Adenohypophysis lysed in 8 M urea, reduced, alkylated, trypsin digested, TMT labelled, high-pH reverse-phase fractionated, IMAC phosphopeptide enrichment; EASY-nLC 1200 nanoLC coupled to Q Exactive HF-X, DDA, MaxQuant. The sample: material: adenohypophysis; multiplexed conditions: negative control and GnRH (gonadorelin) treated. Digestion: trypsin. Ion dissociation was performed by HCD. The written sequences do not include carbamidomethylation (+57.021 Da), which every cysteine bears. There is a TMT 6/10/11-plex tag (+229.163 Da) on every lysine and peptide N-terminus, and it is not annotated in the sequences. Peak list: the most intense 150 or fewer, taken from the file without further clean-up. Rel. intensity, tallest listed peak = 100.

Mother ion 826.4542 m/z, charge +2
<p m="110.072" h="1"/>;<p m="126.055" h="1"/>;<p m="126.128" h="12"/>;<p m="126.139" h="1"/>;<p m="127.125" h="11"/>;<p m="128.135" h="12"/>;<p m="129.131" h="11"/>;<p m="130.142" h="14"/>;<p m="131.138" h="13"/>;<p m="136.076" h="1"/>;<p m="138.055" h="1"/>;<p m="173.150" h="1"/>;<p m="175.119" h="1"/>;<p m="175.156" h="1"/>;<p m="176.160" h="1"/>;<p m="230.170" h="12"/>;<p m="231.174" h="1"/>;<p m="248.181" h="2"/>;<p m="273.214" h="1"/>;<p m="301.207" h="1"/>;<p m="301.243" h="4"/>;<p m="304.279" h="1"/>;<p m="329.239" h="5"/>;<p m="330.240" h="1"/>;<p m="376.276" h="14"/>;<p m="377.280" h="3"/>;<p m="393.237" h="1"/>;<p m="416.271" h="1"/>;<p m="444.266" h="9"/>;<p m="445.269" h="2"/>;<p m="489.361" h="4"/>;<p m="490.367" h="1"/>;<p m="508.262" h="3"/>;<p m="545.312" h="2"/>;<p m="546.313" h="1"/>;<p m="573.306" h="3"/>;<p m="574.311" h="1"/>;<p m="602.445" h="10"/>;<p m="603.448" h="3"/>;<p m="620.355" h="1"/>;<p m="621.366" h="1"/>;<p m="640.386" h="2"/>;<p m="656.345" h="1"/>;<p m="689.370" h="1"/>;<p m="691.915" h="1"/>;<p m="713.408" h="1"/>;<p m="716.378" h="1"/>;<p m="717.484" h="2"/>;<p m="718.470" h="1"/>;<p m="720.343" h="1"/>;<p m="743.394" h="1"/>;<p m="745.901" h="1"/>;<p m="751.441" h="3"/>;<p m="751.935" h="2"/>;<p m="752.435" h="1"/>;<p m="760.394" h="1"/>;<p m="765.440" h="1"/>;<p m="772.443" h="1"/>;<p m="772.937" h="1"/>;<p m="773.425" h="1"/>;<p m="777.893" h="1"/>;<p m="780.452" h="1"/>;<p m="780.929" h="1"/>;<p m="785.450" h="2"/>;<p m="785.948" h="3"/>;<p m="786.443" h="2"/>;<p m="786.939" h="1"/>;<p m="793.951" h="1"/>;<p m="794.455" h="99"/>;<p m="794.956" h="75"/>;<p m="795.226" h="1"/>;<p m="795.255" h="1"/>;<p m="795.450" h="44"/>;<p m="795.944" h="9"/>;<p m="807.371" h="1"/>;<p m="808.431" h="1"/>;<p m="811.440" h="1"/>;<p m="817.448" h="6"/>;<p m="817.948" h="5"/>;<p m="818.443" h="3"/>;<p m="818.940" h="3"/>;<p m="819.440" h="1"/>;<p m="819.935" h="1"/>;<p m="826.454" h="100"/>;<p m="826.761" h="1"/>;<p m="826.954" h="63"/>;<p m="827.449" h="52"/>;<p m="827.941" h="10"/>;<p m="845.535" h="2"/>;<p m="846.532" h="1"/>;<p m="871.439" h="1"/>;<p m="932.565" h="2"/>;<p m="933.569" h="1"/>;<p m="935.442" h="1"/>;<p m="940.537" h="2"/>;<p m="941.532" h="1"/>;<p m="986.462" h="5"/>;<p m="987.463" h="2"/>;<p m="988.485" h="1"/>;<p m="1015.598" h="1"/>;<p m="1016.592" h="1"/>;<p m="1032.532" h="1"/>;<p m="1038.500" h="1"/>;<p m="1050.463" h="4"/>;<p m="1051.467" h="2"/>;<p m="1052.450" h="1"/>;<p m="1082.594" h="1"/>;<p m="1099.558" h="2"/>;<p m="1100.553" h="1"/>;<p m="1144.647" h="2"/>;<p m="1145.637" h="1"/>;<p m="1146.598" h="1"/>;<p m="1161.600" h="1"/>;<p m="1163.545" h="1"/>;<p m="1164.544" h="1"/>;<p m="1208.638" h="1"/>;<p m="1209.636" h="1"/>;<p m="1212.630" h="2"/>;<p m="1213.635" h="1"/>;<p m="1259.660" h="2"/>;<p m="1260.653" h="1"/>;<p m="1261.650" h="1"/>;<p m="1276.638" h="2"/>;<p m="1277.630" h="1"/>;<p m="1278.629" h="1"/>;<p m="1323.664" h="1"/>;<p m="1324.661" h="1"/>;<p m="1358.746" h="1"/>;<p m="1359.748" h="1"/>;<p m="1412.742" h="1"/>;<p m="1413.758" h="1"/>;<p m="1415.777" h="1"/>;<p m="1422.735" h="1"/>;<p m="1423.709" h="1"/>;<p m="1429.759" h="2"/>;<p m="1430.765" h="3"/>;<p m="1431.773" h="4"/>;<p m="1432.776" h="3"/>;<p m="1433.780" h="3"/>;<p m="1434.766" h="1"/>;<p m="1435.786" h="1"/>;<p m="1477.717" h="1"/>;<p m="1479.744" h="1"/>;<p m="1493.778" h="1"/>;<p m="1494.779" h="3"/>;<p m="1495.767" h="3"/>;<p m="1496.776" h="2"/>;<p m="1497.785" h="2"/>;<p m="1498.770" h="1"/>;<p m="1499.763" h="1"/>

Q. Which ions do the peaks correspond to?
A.
mz,ion
376.28,y1 +K
489.36,y2 +I
602.45,y3 +I
845.54,y5 +QD
932.57,y6 +S
1208.64,y8 +EM[Oxidation]
1323.66,y9 +D
329.24,b1 +V
444.27,b2 +D
573.31,b3 +E
720.34,b4 +M[Oxidation]
807.37,b5 +S
935.44,b6 +Q
1050.46,b7 +D
1163.55,b8 +I
1276.64,b9 +I
1015.60,y7-CH4SO
1144.65,y8-CH4SO
656.35,b4-CH4SO
871.44,b6-CH4SO
986.46,b7-CH4SO
1212.63,b9-CH4SO
301.24,a1
416.27,a2
545.31,a3
794.46,precursor-CH4SO++
817.45,precursor-H2O++
826.45,precursor++
230.17,tag ion
126.13,reporter
127.13,reporter
128.14,reporter
129.13,reporter
130.14,reporter
131.14,reporter
231.17,tag ion 13C
330.24,b1 13C
377.28,y1 13C
445.27,b2 13C
490.37,y2 13C
546.31,a3 13C
574.31,b3 13C
603.45,y3 13C
794.96,precursor-CH4SO++ 13C
795.45,precursor-CH4SO++ 13C2
817.95,precursor-H2O++ 13C
818.44,precursor-H2O++ 13C2
818.94,precursor-H2O++ 13C3
826.95,precursor++ 13C
827.45,precursor++ 13C2
846.53,y5 13C
933.57,y6 13C
987.46,b7-CH4SO 13C
1051.47,b7 13C
1164.54,b8 13C
1209.64,y8 13C
1213.64,b9-CH4SO 13C
1324.66,y9 13C

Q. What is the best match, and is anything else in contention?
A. VDEM[Oxidation]SQDIIK - almost certain, 99%

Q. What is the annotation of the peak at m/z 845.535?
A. The ion y5 accounts for m/z 845.535: the last 5 residues (QDIIK), charge 1+.